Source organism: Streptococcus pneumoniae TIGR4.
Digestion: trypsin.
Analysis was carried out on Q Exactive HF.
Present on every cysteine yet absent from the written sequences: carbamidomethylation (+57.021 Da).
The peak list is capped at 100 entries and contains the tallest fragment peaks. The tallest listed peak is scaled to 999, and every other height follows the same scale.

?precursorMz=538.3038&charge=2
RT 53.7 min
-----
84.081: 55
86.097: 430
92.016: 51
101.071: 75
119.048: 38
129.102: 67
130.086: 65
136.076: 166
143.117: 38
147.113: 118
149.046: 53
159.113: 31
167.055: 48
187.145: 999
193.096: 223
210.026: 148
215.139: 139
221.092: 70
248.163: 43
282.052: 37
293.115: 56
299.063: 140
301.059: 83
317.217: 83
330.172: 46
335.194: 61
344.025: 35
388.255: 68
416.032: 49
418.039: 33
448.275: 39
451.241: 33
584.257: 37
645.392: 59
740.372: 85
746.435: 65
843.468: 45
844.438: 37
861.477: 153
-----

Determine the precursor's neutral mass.
The m/z less the proton mass (1.00728), all multiplied by 2, is 1074.593 Da.

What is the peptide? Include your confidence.
TLDTGSLAGIK - 0.99

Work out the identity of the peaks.
- 187.145: a2
- 86.097: Imm-L/I
- 861.477: y9
- 215.139: b2
- 147.113: y1
- 317.217: y3
- 388.255: y4
- 129.102: y1-H2O
- 130.086: y1-NH3
- 746.435: y8
- 645.392: y7
- 84.081: Imm-K-NH3
- 330.172: b3
- 843.468: y9-H2O
- 844.438: y9-NH3

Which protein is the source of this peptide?
Autolysin (lytA, P06653), residues 121 to 131.